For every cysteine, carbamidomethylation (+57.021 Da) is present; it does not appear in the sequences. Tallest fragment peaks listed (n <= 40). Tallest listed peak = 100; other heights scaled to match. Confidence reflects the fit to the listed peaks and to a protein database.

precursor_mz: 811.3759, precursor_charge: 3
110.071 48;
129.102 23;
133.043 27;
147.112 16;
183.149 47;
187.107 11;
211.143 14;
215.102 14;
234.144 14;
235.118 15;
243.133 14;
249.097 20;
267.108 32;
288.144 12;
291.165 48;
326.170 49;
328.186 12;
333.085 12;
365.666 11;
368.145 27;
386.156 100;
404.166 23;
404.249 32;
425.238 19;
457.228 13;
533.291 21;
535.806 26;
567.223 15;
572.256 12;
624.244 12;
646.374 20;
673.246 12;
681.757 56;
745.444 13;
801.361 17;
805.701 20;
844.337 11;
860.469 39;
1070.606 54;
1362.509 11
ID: HEHPATGACGDNDPIDVIEIGSK
Est. probability: 99%
Chemical formula: C101H158N30O38S | Calculated monoisotopic mass: 2431.1074 Da | Precursor error: -0.6 ppm | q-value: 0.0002 | From protein: inorganic diphosphatase (bma-pyp-1, A0A0H5S079) | Stretches of unproven order: H1-E2, P4-A5, T6-G7, C9-D11, P14-I15
Annotated peaks:
b_3-H2O: 386.156
b_13++: 681.757
y_10: 1070.606
internal-DPI: 326.170
y_3: 291.165
immonium H: 110.071
internal-PI-CO: 183.149
y_8: 860.469
y_4: 404.249
b_2: 267.108
immonium C(cam): 133.043
y_10++: 535.806
y_1-H2O: 129.102
b_3: 404.166
y_5: 533.291
y_6: 646.374
b_2-H2O: 249.097
precursor-NH3+++: 805.701
internal-PIDV: 425.238
b_8: 801.361
y_1: 147.112
b_11++: 567.223
internal-HP: 235.118
y_2: 234.144
internal-PI: 211.143
internal-DV: 215.102
internal-IE: 243.133
internal-DVIE: 457.228
y_7: 745.444
internal-CGD: 333.085
b_12++: 624.244
b_5: 572.256
b_13-NH3++: 673.246
internal-IDV: 328.186
b_13: 1362.509
b_7++: 365.666
b_16++: 844.337
internal-DV-CO: 187.107

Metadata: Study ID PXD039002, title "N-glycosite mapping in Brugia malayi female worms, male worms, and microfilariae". Biological source: Brugia malayi. Experimental condition: material: microfilariae; time: microfilariae; treatment: PNGase F deglycosylation in 18O water; extract: total tryptic peptides (no enrichment). Proteolysis: trypsin. Instrument used: Q Exactive. Fragmentation used: HCD.